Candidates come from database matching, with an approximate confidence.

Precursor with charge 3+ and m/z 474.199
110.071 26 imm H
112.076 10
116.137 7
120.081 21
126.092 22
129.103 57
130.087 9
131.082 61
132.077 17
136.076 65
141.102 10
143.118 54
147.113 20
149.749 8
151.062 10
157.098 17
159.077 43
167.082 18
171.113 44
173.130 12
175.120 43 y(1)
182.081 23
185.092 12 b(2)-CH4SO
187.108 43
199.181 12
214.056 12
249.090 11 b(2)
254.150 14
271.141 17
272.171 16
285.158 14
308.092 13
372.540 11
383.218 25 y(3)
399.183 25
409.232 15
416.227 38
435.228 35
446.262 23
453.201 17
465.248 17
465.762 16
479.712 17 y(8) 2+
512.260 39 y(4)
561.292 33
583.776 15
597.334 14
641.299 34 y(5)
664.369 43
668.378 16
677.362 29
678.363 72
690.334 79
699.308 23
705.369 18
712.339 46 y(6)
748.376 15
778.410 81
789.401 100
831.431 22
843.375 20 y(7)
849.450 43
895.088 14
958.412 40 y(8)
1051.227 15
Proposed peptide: TM[+15.9949]DVDMAEEHAR
Match probability: 99%
Lower-ranked matches: none in contention
Cleavages seen: 8 of 11; Precursor neutral mass: 1419.575 Da; Order not shown by the fragments: T1-M2, D3-V4, H10-A11

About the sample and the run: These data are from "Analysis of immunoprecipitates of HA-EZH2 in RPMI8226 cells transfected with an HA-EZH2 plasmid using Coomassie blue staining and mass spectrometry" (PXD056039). Taxon: Homo sapiens. Conditions of this sample: strain: RPMI8226; material: myeloma cell line immunoprecipitate; genotype: transfected with HA-EZH2 plasmid; treatment: anti-HA immunoprecipitation (bait HA-EZH2); extract: anti-HA immunoprecipitate, SDS-PAGE gel band, trypsin digest. Digest: trypsin. MS2 spectra: HCD, acquired on LTQ Orbitrap.